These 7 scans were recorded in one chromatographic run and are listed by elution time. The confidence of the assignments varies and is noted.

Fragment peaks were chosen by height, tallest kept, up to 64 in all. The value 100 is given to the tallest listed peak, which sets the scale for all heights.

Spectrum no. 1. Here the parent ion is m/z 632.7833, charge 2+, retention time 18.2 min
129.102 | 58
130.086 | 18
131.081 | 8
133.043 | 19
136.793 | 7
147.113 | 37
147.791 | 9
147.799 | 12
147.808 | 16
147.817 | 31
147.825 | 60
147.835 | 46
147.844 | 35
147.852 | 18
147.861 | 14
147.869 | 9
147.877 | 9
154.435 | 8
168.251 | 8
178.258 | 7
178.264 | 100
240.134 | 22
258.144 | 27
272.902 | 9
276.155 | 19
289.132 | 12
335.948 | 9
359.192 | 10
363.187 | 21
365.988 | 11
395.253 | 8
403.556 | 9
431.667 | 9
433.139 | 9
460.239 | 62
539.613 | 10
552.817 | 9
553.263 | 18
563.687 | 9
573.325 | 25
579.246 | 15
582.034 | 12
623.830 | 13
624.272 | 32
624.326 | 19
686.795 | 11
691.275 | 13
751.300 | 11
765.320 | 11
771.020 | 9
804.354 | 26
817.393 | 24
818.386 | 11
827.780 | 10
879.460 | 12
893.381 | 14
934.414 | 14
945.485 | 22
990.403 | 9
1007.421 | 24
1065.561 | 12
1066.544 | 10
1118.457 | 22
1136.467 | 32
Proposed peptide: KENQWC(cam)E(me)EK
Certainty: good, 90%
Matched intensity: 30%; Backbone bonds with an ion: 7 of 8; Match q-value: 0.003; Order not fixed by the main ion series: C6-E7
Assigned peaks: 129.102 is y1-H2O, 130.086 is y1-NH3, 133.043 is imm(C(cam)), 147.113 is y1, 240.134 is b2-H2O, 258.144 is b2, 276.155 is y2, 433.139 is internal C(cam)E(me)E, 579.246 is y4, 624.272 is p-NH3 2+, 765.320 is y5, 893.381 is y6, 990.403 is y7-NH3, 1007.421 is y7, 1118.457 is b8, 1136.467 is y8

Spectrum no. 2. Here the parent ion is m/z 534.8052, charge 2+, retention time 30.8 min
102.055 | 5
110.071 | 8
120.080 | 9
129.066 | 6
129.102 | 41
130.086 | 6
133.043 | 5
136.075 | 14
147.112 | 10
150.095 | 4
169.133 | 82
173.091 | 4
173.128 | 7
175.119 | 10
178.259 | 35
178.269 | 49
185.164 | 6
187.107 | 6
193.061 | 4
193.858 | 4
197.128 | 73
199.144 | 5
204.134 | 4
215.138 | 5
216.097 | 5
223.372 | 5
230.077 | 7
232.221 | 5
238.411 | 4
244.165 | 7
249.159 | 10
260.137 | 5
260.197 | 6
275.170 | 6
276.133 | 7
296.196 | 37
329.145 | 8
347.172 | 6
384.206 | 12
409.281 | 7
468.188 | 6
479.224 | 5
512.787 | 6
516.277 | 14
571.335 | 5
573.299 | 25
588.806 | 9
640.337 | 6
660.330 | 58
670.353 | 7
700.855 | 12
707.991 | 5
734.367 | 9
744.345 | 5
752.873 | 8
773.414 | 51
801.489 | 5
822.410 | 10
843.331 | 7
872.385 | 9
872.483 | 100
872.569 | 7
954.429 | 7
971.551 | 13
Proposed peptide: PVVLSGPSGAGK
Certainty: firm, 99%
Matched intensity: 60%; Backbone bonds with an ion: 9 of 11; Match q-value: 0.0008; Order not fixed by the main ion series: P7-G9
Assigned peaks: 129.066 is internal GA, 129.102 is y1-H2O, 130.086 is y1-NH3, 147.112 is y1, 169.133 is a2, 187.107 is y2-NH3, 197.128 is b2, 199.144 is internal VV, 204.134 is y2, 216.097 is internal SGA, 275.170 is y3, 296.196 is b3, 329.145 is internal SGPS, 409.281 is b4, 516.277 is y6, 573.299 is y7, 660.330 is y8, 773.414 is y9, 872.483 is y10, 971.551 is y11

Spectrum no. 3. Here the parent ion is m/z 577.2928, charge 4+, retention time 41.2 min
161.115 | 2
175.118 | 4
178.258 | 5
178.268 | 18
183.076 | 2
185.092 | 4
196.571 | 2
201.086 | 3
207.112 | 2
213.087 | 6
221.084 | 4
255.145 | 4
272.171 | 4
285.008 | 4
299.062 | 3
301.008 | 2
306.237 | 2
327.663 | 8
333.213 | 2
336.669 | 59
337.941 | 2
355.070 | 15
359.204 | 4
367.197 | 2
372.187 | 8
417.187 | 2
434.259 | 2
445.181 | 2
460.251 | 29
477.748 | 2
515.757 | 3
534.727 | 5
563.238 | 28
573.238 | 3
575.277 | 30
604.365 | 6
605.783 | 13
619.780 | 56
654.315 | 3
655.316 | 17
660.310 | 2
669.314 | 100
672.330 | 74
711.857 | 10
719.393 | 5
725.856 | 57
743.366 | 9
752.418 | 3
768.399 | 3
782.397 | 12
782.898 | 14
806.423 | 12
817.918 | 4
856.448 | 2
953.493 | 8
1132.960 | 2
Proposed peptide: unknown

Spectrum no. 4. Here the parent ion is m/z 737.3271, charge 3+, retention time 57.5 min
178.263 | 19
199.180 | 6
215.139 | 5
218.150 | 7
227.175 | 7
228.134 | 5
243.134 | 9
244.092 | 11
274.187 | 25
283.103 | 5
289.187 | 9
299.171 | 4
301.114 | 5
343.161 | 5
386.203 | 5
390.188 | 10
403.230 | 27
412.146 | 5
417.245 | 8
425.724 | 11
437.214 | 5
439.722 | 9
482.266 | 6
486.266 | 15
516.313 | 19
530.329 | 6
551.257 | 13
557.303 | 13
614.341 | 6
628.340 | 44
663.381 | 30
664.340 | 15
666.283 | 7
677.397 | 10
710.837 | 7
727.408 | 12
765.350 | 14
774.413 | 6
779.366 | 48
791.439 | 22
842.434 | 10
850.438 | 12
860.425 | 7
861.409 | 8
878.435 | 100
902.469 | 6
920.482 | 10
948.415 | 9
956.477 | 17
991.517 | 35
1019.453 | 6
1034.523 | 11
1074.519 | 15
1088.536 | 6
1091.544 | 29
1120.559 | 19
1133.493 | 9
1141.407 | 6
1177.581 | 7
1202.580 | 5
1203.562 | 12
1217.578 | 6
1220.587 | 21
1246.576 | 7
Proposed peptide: DQSGEYEC(pam)SALNDVAAPDVR
Certainty: speculative, 35%
Assigned peaks: 244.092 is b2, 274.187 is y2, 486.266 is y4, 557.303 is y5, 628.340 is y6, 727.408 is y7, 842.434 is y8, 956.477 is y9, 1141.407 is b10

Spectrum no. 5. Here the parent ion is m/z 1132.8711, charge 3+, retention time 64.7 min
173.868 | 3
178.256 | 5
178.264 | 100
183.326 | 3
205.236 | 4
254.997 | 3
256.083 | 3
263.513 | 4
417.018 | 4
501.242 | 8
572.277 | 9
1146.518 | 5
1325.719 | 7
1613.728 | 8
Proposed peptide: VEQQLSDLDTPVQETVGPQGQDMTNIAPDNR selected as M+1
Certainty: tentative, 60%
Assigned peaks: 501.242 is y4, 572.277 is y5, 1146.518 is y10, 1613.728 is y15

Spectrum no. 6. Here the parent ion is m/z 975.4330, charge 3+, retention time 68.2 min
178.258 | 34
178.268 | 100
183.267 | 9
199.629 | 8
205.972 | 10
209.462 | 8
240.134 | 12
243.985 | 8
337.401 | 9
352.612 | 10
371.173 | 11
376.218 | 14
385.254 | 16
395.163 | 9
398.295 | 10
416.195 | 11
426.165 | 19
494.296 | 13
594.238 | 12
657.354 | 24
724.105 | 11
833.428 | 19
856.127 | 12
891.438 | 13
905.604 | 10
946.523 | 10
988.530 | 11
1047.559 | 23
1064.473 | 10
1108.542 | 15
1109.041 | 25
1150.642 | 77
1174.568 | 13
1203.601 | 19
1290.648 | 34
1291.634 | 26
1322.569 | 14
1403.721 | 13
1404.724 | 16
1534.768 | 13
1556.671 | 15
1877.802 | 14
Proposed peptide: YSDVEVPASVTGYSFGSDGDSGTC(pam)SPLR
Certainty: speculative, 35%
Assigned peaks: 385.254 is y3, 594.238 is b5, 891.438 is y8, 1322.569 is y13, 1556.671 is y15, 1877.802 is y18

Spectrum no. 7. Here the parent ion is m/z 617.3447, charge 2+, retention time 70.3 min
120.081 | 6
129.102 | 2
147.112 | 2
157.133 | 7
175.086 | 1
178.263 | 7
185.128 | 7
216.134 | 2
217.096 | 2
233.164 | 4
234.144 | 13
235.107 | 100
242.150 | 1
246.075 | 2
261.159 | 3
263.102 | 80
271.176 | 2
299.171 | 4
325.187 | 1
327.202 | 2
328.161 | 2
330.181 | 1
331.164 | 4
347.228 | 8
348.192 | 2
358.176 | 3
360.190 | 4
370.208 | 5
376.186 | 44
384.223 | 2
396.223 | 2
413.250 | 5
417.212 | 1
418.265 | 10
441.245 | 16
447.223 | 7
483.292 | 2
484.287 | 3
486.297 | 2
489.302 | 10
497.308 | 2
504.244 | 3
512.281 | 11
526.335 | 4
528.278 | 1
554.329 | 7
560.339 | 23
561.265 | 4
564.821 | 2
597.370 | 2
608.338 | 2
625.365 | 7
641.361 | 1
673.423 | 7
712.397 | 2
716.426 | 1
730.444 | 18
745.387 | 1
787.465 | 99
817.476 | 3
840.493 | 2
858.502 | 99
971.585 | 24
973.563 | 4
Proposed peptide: unassigned

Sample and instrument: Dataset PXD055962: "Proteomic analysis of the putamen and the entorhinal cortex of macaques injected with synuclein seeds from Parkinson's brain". The sample: organism: Papio (baboon). Enzyme used for proteolysis: trypsin. For these measurements the instrument was Orbitrap Fusion Lumos and fragmentation was done by HCD.